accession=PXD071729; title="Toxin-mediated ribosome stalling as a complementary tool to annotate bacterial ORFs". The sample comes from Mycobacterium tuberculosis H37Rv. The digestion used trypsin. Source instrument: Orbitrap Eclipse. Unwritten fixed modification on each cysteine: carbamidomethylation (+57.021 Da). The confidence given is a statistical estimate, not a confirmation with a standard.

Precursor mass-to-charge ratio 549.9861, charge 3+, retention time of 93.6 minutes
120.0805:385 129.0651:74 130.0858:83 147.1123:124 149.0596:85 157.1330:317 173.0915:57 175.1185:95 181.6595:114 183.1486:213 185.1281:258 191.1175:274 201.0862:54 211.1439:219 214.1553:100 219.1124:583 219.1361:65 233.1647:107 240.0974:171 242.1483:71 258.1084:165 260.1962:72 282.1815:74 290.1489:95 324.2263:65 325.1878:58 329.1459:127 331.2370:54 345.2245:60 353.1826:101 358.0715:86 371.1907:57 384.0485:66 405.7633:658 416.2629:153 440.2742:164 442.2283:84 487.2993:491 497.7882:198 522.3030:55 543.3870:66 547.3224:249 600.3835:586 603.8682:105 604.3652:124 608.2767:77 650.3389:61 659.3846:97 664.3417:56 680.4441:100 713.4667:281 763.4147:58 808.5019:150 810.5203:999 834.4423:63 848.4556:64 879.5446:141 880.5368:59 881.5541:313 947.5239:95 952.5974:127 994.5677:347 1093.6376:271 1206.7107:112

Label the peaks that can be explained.
147.1123	y(1)
260.1962	y(2)
331.2370	y(3)
543.3870	y(5)
680.4441	y(6)
808.5019	y(8)
879.5446	y(9)
440.2742	y(9)^2+
994.5677	y(10)
497.7882	y(10)^2+
1093.6376	y(11)
547.3224	y(11)^2+
1206.7107	y(12)
603.8682	y(12)^2+
185.1281	b(2)
442.2283	b(4)
130.0858	y(1)-NH3
659.3846	y(13)-NH3^2+
157.1330	a(2)
329.1459	internal AEQ
353.1826	internal EQI-H2O
371.1907	internal EQI
604.3652	y(12)^2+ M+1

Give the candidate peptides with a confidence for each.
LAEQIVDAGAHVLAIK [high]
Likely also present: FAAPLIAAGLR [z=2] - y(1) 175.1185, b(2) 219.1124, b(3) 290.1489, y(3) 345.2245, y(4) 416.2629, y(5) 487.2993, y(6) 600.3835, y(7) 713.4667, y(8) 810.5203, y(9) 881.5541, y(10) 952.5974